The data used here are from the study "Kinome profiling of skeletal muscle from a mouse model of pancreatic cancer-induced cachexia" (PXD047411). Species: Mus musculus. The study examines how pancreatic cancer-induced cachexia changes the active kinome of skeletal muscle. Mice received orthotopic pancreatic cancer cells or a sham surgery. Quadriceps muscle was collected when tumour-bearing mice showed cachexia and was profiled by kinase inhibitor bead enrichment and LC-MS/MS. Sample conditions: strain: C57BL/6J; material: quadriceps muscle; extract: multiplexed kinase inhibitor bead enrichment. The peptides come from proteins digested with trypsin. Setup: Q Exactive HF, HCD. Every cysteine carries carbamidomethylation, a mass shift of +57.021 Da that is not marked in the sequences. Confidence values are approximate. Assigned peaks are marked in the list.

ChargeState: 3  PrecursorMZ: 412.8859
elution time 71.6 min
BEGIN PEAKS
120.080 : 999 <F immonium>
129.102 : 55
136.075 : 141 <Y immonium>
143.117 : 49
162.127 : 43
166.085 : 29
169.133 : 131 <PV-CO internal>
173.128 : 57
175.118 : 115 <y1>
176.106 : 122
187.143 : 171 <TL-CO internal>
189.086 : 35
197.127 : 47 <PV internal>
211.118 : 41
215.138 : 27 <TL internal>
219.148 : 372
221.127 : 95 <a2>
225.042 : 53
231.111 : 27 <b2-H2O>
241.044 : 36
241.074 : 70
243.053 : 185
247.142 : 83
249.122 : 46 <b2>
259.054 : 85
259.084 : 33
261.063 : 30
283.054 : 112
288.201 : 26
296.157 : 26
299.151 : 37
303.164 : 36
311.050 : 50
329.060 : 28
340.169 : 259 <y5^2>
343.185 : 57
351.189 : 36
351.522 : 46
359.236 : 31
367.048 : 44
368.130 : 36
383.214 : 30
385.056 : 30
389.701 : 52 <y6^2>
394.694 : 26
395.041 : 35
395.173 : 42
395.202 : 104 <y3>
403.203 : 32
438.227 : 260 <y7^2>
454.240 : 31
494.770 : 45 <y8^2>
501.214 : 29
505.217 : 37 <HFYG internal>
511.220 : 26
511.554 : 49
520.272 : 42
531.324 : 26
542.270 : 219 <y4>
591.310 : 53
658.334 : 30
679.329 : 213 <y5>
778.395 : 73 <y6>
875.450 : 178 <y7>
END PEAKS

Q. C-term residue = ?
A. Residue: arginine (R).

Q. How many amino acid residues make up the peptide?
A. Peptide length = 10 residues.

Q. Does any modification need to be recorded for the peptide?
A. The answer is no.

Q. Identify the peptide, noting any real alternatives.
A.
1. FTLPVHFYGR: 0.99